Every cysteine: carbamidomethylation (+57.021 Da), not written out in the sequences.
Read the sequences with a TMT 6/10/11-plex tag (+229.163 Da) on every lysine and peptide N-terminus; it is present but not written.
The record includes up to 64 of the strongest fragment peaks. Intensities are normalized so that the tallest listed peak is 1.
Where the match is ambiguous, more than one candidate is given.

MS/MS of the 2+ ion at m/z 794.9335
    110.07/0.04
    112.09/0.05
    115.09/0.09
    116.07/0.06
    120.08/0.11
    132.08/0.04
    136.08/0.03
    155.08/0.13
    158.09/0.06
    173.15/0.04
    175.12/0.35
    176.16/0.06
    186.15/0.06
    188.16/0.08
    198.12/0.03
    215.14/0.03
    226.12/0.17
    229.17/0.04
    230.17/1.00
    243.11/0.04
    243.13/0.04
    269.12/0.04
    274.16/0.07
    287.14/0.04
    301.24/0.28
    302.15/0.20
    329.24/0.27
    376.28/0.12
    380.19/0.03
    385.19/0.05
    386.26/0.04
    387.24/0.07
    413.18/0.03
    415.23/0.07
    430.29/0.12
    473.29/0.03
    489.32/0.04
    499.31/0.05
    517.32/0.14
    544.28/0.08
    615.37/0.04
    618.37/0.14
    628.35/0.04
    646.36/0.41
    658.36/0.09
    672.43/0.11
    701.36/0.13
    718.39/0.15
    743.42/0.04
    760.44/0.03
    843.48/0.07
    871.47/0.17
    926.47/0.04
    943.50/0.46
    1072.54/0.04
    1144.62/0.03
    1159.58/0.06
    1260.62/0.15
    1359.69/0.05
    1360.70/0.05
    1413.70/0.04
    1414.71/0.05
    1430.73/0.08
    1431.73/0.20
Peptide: VTSEPQPGFLER
Estimated probability: 0.99
Runners-up: none in contention
Modifications: only the fixed ones | Formula: C68[13C]4H114N17[15N]O22 | Theoretical neutral mass: 1587.8460 Da | Mass error: +4.1 ppm | Share of listed intensity explained: 75% | Bonds covered: 7 of 11 | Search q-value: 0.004 | Source protein: Transmembrane protein 43 (Tmem43, Q9DBS1) | Observed mass: 1587.852 Da | Order taken from the database: P7-E11
Marked peaks:
imm. R-NH3	112.09
imm. F	120.08
int(PG)	155.08
y(1)-NH3	158.09
y(1)	175.12
int(PQ-CO)	198.12
int(LE-CO)	215.14
int(PQ)	226.12
intact tag	230.17
int(LE)	243.13
y(2)-NH3	287.14
a(1)	301.24
int(PGF)	302.15
b(1)	329.24
int(PQPG)	380.19
int(PGFL)	415.23
b(2)	430.29
a(3)	489.32
b(3)-H2O	499.31
b(3)	517.32
int(PGFLE)	544.28
a(4)	618.37
b(4)-H2O	628.35
b(4)	646.36
y(6)-NH3	701.36
y(6)	718.39
b(5)	743.42
a(6)	843.48
b(6)	871.47
y(8)-NH3	926.47
y(8)	943.50
y(9)	1072.54
y(10)	1159.58
y(11)	1260.62

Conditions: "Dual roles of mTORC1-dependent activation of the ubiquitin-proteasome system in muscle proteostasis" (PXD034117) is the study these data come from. The sample was obtained from Mus musculus. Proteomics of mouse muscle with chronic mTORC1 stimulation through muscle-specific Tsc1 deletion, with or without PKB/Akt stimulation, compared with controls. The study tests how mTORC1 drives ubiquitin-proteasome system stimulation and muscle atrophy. Experimental condition: material: skeletal muscle. The proteins underwent trypsin digestion. Acquisition instrument: Q Exactive HF.